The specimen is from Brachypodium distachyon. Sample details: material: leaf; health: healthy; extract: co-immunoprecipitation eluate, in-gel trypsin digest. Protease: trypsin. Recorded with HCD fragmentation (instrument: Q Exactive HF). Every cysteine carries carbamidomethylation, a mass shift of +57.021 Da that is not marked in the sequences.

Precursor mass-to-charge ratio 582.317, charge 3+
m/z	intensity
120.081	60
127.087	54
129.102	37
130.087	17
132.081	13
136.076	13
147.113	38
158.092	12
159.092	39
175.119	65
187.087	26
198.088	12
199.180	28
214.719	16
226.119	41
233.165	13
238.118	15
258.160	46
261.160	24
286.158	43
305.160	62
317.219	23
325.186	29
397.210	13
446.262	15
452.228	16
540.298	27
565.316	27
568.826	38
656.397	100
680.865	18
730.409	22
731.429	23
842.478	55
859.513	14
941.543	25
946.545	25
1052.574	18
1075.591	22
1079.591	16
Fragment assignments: {"y(1) +K": 147.113, "y(8)": 859.513, "y(9) +S": 946.545, "y(10) +E": 1075.591, "y(13)++ +ADV": 680.865, "y(14)++ +V": 730.409, "b(2) +VW": 286.158, "y(1)-H2O": 129.102, "y(1)-NH3": 130.087, "y(8)-NH3": 842.478, "a(2)": 258.160, "imm. F": 120.081, "imm. W": 159.092}
Potential peptides:
  VWVADVESGAARPLFK [90%]
Modifications: none
Molecular formula: C81H125N21O22
Monoisotopic mass: 1743.9308 Da
Matched intensity: 36%
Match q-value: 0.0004
From protein: Probable glutamyl endopeptidase, chloroplastic (LOC100833428, I1H682)
Organism: Brachypodium distachyon
Precursor neutral mass: 1743.929 Da
Residues whose order the peaks leave open: V1-W2, A4-V6, G9-F15